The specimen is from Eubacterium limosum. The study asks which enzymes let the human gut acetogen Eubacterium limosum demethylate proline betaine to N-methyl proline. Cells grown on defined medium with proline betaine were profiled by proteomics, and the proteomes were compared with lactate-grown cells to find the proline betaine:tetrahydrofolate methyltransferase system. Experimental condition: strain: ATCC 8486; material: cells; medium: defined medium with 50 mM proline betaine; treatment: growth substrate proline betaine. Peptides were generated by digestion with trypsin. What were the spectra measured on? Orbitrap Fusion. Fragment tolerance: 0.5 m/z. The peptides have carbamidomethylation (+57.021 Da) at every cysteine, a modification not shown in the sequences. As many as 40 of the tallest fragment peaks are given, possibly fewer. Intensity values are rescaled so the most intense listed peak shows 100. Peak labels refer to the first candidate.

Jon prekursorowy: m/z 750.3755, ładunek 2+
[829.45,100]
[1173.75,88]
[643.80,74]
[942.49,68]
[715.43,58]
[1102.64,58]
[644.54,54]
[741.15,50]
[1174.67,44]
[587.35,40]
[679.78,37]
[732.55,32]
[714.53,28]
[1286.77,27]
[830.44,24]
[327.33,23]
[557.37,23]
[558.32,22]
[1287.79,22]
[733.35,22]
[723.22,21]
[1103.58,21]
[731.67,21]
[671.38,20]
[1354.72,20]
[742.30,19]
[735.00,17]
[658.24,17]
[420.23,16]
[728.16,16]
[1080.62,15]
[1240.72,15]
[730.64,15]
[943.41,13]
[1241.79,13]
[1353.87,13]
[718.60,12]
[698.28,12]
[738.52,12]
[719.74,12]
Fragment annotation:
- y3, 420.23
- y4, 557.37
- y7, 829.45
- y8, 942.49
- y9, 1102.64
- y10, 1173.75
- y10(2+), 587.35
- y11, 1286.77
- y11(2+), 643.80
- b3, 327.33
- b5, 558.32
- b6, 671.38
- b10, 1080.62
- b11, 1240.72
- parent-H2O(2+), 741.15
- y7 isotope, 830.44
- y8 isotope, 943.41
- y9 isotope, 1103.58
- y10 isotope, 1174.67
- b11 isotope, 1241.79
- y11 isotope, 1287.79
Leading candidate: NVIACIGNTHCIK
Match confidence: 99%
Monoisotopic mass: 1498.7385 Da | Precursor error: -1.3 ppm | Matched intensity: 64% | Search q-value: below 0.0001 | Organism: Eubacterium limosum